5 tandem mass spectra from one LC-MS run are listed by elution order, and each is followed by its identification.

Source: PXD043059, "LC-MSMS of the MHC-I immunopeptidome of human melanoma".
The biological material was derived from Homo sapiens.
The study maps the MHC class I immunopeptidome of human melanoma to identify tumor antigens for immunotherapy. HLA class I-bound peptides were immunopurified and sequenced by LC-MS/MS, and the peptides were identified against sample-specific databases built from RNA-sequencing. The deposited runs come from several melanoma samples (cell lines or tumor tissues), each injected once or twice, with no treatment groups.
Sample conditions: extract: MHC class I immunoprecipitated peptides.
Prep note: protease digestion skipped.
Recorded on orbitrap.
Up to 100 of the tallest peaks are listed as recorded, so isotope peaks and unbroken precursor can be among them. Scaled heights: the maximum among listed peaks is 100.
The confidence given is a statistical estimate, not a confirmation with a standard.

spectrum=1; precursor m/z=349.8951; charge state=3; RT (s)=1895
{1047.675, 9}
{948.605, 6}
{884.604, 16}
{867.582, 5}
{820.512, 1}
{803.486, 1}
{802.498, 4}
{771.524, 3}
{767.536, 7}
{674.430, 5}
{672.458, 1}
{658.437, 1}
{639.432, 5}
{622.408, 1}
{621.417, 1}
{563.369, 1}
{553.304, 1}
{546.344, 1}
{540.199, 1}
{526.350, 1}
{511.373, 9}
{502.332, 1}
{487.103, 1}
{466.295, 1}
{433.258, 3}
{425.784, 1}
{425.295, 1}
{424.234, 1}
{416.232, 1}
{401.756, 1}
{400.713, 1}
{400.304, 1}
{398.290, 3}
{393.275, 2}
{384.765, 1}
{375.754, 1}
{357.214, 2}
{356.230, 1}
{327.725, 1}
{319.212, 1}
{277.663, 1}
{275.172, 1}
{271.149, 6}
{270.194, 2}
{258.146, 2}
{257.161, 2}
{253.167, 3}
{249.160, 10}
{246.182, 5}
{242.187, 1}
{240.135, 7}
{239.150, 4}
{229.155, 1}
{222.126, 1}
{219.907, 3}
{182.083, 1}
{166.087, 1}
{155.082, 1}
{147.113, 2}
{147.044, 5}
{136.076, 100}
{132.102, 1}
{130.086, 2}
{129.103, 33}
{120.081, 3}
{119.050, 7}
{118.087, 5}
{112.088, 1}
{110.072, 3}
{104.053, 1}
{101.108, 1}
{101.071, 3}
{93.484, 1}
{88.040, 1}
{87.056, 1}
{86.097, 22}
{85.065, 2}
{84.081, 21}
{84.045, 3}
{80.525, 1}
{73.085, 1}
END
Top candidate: YIRLKQKV - 0.99
Cleavages seen: 6 of 7
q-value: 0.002
Neutral mass: 1046.663 Da
Peak annotations: 118.087 [y1] | 246.182 [y2] | 502.332 [y4] | 771.524 [y6] | 884.604 [y7] | 433.258 [b3] | 546.344 [b4] | 802.498 [b6] | 401.756 [b6++] | 229.155 [y2-NH3] | 356.230 [y3-H2O] | 357.214 [y3-NH3] | 867.582 [y7-NH3] | 416.232 [b3-NH3] | 249.160 [a2] | 1047.675 [prec] | 242.187 [int. LK] | 257.161 [int. KQ] | 270.194 [int. IR] | 398.290 [int. RLK] | 511.373 [int. IRLK] | 526.350 [int. RLKQ] | 84.045 [imm Q-NH3] | 84.081 [imm K-NH3] | 86.097 [imm L/I] | 101.071 [imm Q] | 101.108 [imm K] | 112.088 [imm R-NH3] | 136.076 [imm Y]

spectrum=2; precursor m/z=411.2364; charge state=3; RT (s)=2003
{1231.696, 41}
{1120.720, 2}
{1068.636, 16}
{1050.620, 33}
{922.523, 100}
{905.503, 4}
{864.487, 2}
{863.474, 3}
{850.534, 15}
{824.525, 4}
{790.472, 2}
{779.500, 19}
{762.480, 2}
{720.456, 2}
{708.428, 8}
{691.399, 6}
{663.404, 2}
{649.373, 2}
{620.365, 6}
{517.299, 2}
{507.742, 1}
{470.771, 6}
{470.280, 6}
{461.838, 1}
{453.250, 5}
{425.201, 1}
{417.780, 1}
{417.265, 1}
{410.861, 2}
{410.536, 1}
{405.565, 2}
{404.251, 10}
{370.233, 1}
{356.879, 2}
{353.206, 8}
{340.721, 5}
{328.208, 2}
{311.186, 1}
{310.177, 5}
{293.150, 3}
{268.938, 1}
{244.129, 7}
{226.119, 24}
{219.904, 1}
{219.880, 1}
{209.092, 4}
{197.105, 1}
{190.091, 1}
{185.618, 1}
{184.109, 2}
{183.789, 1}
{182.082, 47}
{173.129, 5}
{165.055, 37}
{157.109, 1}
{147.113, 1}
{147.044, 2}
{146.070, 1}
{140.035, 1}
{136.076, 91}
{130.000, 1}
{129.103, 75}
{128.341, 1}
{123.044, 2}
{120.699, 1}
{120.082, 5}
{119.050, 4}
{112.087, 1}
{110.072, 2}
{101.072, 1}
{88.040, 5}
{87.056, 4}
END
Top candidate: RGRPLGAVDKY - 0.99
Cleavages seen: 5 of 10
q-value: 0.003
Neutral mass: 1230.687 Da
Peak annotations: 182.082 [y1] | 310.177 [y2] | 425.201 [y3] | 370.233 [b3] | 185.618 [b3++] | 708.428 [b7] | 404.251 [b8++] | 922.523 [b9] | 1050.620 [b10] | 293.150 [y2-NH3] | 197.105 [b2-NH3] | 353.206 [b3-NH3] | 620.365 [b6-NH3] | 691.399 [b7-NH3] | 790.472 [b8-NH3] | 905.503 [b9-NH3] | 453.250 [b9-NH3++] | 517.299 [b10-NH3++] | 1231.696 [prec] | 244.129 [int. DK] | 311.186 [int. GRP] | 88.040 [imm D] | 112.087 [imm R-NH3] | 136.076 [imm Y]

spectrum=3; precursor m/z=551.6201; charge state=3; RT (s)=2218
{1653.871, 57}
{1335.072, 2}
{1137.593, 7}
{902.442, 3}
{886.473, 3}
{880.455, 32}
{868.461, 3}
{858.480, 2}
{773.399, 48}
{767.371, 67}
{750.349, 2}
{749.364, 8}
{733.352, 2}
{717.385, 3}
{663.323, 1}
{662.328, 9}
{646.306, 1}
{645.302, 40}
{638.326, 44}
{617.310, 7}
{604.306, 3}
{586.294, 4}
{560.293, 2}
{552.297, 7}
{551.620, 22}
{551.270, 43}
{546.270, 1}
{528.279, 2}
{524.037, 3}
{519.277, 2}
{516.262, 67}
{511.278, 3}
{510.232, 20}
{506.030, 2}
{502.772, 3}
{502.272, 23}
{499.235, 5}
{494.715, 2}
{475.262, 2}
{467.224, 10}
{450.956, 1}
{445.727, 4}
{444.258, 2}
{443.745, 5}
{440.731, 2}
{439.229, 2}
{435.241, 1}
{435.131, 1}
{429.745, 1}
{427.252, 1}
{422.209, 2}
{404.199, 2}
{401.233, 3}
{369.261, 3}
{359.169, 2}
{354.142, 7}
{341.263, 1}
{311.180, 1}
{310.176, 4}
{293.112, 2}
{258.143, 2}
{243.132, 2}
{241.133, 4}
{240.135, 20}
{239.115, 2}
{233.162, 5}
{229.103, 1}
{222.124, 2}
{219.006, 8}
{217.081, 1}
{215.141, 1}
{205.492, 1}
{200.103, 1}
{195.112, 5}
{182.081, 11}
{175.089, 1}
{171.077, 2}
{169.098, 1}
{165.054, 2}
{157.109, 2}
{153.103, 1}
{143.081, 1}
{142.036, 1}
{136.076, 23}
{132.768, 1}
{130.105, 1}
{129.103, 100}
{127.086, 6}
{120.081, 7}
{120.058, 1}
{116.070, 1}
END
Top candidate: RMLDEKIEKGRDY - 0.99
Cleavages seen: 8 of 12
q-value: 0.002
Neutral mass: 1651.838 Da
Peak annotations: 182.081 [y1] | 510.232 [y4] | 638.326 [y5] | 767.371 [y6] | 880.455 [y7] | 440.731 [y7++] | 1137.593 [y9] | 401.233 [b3] | 516.262 [b4] | 645.302 [b5] | 773.399 [b6] | 443.745 [b7++] | 749.364 [y6-H2O] | 750.349 [y6-NH3] | 560.293 [y9-H2O++] | 499.235 [b4-NH3] | 617.310 [a5] | 551.620 [prec+++] | 215.141 [int. IE-CO] | 243.132 [int. IE] | 136.076 [imm Y] | 646.306 [b5 isotope]

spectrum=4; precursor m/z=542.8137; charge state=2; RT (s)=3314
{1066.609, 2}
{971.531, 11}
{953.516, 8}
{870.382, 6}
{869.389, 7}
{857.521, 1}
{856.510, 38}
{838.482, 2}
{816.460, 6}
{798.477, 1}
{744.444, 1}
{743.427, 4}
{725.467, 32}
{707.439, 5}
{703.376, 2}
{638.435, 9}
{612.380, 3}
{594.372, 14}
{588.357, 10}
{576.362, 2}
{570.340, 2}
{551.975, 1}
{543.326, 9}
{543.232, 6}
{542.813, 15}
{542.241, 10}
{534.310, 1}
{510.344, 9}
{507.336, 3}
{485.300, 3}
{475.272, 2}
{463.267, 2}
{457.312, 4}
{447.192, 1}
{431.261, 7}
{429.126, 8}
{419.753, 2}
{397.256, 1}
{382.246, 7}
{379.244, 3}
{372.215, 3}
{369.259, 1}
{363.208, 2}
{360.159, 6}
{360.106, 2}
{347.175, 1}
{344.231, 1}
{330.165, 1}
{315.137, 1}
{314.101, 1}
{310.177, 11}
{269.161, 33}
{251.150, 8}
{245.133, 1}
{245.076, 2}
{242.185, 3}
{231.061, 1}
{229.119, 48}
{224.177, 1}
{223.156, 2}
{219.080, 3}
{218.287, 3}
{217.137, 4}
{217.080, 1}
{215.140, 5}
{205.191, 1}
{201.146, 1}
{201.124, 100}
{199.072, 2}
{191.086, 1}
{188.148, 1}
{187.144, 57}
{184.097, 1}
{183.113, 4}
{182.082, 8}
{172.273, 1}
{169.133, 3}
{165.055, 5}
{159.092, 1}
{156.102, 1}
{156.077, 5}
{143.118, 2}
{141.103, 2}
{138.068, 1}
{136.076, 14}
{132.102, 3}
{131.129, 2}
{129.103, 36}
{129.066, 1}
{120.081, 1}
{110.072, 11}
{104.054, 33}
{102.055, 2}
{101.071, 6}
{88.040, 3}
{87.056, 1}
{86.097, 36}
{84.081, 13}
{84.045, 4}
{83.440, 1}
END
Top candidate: DLMSKKIHL - 0.99
Cleavages seen: 8 of 8
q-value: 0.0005
Neutral mass: 1083.613 Da
Peak annotations: 132.102 [y1] | 269.161 [y2] | 382.246 [y3] | 510.344 [y4] | 638.435 [y5] | 725.467 [y6] | 856.510 [y7] | 485.300 [y8++] | 229.119 [b2] | 360.159 [b3] | 447.192 [b4] | 703.376 [b6] | 816.460 [b7] | 953.516 [b8] | 251.150 [y2-H2O] | 419.753 [y7-H2O++] | 88.040 [a1] | 201.124 [a2] | 542.813 [prec++] | 191.086 [int. MS-CO] | 217.137 [int. LM-CO] | 219.080 [int. MS] | 242.185 [int. KI] | 245.133 [int. LM] | 344.231 [int. SKK] | 347.175 [int. MSK] | 379.244 [int. KIH] | 457.312 [int. SKKI] | 475.272 [int. MSKK] | 84.081 [imm K-NH3] | 86.097 [imm L/I] | 104.054 [imm M] | 110.072 [imm H] | 857.521 [y7 isotope]

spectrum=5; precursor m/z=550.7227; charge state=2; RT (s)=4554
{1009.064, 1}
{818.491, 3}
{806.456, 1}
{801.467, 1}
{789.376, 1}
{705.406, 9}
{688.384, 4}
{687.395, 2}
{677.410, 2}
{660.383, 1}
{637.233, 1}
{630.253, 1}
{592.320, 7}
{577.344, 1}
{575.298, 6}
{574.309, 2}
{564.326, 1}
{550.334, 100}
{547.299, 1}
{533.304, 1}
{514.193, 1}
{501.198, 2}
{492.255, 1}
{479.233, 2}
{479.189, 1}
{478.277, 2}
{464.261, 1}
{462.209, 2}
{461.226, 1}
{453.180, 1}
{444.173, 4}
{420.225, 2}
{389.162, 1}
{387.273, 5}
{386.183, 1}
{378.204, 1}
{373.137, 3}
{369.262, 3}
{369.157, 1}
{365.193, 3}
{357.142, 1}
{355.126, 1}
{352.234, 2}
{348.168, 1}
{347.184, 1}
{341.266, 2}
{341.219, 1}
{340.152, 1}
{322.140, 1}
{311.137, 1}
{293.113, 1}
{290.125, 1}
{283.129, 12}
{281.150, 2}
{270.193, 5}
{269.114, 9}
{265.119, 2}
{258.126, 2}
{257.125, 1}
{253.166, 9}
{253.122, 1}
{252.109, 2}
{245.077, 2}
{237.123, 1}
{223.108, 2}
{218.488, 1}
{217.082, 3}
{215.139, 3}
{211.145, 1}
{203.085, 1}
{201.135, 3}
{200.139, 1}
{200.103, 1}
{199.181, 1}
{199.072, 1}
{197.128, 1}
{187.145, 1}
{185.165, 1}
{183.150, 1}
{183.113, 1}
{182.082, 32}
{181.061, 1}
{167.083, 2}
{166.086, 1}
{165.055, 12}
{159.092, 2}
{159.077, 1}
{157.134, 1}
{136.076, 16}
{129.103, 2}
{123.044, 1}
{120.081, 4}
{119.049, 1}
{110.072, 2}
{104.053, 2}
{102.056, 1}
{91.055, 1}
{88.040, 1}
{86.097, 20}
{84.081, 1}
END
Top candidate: DEQAWMASY - 0.99
Cleavages seen: 7 of 8
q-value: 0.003
Neutral mass: 1099.431 Da
Peak annotations: 182.082 [y1] | 269.114 [y2] | 340.152 [y3] | 245.077 [b2] | 373.137 [b3] | 444.173 [b4] | 630.253 [b5] | 322.140 [y3-H2O] | 453.180 [y4-H2O] | 355.126 [b3-H2O] | 88.040 [a1] | 217.082 [a2] | 386.183 [int. QAW] | 389.162 [int. AWM] | 102.056 [imm E] | 104.053 [imm M] | 136.076 [imm Y] | 159.092 [imm W]